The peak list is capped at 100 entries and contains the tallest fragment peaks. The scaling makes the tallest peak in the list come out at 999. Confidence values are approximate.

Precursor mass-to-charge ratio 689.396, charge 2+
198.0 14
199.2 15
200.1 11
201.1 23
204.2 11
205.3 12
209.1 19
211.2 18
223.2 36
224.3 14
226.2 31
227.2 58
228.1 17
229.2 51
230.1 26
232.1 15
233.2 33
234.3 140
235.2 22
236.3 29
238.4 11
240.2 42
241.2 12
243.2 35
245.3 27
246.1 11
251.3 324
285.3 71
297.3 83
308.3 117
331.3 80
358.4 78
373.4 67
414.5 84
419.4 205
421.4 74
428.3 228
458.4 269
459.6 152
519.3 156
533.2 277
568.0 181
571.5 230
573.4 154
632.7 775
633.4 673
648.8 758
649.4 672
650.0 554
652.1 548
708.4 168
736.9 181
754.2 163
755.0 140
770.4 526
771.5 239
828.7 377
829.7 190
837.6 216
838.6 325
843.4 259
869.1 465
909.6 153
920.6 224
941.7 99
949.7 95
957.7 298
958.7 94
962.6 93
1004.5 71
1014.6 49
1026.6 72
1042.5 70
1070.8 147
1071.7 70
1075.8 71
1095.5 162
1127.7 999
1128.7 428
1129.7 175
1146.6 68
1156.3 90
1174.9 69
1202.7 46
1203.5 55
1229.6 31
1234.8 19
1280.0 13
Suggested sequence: IHGLEQELGLLR
Confidence: almost certain
Calculated mass: 1376.7776 Da; Cleavages seen: 6 of 11; Protein: 5-azacytidine-induced protein 2 (Azi2, Q9QYP6); Observed mass: 1376.777 Da; Residues whose order the peaks leave open: I1-H2, Q6-E7, G9-R12
Peak assignments: 1127.7 -> y10+, 1128.7 -> y10+ isotope, 828.7 -> y7+, 251.3 -> b2+, 957.7 -> y8+, 458.4 -> y4+, 571.5 -> y5+, 920.6 -> b8+, 829.7 -> y7+ isotope, 1070.8 -> y9+, 308.3 -> b3+, 958.7 -> y8+ isotope, 421.4 -> b4+, 1071.7 -> y9+ isotope, 223.2 -> a2+, 233.2 -> b2-H2O+

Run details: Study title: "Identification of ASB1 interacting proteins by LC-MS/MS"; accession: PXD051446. The sample under study is from Mus musculus. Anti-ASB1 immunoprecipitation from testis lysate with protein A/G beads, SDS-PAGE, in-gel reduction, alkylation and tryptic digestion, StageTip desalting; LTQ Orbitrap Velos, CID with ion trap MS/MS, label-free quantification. Cleaved with trypsin. The instrument used was LTQ Orbitrap Velos. Expect fragment mass errors of up to 0.5 m/z.